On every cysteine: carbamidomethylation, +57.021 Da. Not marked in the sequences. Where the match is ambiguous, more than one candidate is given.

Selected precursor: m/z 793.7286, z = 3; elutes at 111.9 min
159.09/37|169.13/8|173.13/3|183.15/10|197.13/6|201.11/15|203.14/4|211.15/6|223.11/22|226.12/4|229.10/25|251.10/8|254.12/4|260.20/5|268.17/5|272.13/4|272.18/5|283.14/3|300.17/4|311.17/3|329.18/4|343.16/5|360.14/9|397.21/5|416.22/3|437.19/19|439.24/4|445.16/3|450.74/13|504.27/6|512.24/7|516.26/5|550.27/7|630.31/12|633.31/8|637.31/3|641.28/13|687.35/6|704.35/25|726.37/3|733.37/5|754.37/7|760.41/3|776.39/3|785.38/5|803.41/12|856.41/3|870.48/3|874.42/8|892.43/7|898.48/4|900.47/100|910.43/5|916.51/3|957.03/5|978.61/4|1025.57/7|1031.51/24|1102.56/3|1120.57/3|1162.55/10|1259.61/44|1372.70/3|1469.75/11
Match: SYWLSTTAPLPMMPVAEDEIK
ID confidence: 99%
Modifications: none
Intensity explained: 81%
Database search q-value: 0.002
Protein: Collagen alpha-2(IV) chain (COL4A2, P08572)
Taxon: Homo sapiens
Ions assigned:
* 159.09 = imm W
* 169.13 = internal PV-CO
* 183.15 = internal PL-CO
* 197.13 = internal PV
* 201.11 = internal PM-CO
* 211.15 = internal PL
* 223.11 = a2
* 229.10 = internal PM
* 251.10 = b2
* 260.20 = y2
* 268.17 = internal PVA
* 272.18 = internal WL-CO
* 300.17 = internal WL
* 360.14 = internal PMM
* 397.21 = internal PVAE
* 437.19 = b3
* 439.24 = internal PLPM
* 445.16 = internal AEDE
* 450.74 = y8++
* 504.27 = y4
* 512.24 = internal PVAED
* 516.26 = y9++
* 550.27 = b4
* 630.31 = y11++
* 633.31 = y5
* 637.31 = b5
* 641.28 = internal PVAEDE
* 704.35 = y6
* 726.37 = y13-H2O++
* 892.43 = b8-H2O
* 900.47 = y8
* 910.43 = b8
* 1031.51 = y9
* 1102.56 = b10-H2O
* 1120.57 = b10
* 1162.55 = y10
* 1259.61 = y11
* 1372.70 = y12
* 1469.75 = y13

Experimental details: Sample: Homo sapiens. Experimental condition: material: decellularized lung tissue. The protein sample was treated with trypsin for digestion. Fragment spectra were generated by HCD and measured on Orbitrap Fusion Lumos.